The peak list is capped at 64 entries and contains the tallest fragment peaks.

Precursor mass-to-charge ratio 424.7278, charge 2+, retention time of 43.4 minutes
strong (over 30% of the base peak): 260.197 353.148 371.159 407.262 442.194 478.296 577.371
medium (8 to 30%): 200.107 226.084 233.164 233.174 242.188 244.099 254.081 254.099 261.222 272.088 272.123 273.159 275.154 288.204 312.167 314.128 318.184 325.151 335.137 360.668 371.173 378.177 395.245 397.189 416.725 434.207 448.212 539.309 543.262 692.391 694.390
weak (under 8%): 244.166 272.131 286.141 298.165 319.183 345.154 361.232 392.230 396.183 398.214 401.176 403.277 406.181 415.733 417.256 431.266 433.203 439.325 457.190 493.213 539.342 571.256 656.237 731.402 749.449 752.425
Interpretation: [+27.9949]-AGDVAFIK
Chance of being right: 90%
PTMs: formylation on the N-terminus
Error: -3.4 ppm
Explained intensity: 52%
Bond coverage: 5 of 7
Precursor neutral mass: 847.441 Da
Fragment annotation:
y2-H2O	242.188
b3-H2O	254.081
y2	260.197
b3	272.088
int(GDV)	272.123
int(DVA)	286.141
int(VAF)	318.184
b4-H2O	353.148
b4	371.159
y3	407.262
int(VAFI)	431.266
b5	442.194
y4	478.296
b6-H2O	571.256
y5	577.371
y6	692.391
y7-H2O	731.402

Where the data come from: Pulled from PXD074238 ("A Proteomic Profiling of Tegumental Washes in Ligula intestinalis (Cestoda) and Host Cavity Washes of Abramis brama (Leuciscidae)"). Digest: trypsin. Analysis was carried out on timsTOF Pro.